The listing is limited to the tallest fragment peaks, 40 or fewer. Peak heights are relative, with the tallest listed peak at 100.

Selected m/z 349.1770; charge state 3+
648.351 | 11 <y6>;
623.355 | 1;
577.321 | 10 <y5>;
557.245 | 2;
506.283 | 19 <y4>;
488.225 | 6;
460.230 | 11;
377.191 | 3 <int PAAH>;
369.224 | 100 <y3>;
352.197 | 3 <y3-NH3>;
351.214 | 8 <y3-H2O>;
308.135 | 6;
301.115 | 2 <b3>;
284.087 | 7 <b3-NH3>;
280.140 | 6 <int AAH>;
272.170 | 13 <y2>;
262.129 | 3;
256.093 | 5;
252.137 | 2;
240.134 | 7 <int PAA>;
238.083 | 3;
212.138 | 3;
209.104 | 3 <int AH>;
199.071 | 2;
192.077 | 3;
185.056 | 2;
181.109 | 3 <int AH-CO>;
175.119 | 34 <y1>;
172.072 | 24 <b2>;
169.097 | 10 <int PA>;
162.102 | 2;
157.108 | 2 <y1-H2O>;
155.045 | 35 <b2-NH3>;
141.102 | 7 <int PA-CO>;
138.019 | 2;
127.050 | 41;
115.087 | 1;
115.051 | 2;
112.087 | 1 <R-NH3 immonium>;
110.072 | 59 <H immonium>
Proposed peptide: GNEPAAHPPR
Estimated probability: 99%
Next best: none in contention
Monoisotopic mass: 1044.5101 Da
Mass error: -0.9 ppm
Explained intensity: 79%
Cleavages seen: 8 of 9
Source protein: Nesprin-4 (SYNE4, Q8N205)
Residues the ladder does not order: G1-N2

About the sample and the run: Species sampled: Homo sapiens. Enzyme used for proteolysis: trypsin. For these spectra the fragmentation method was HCD.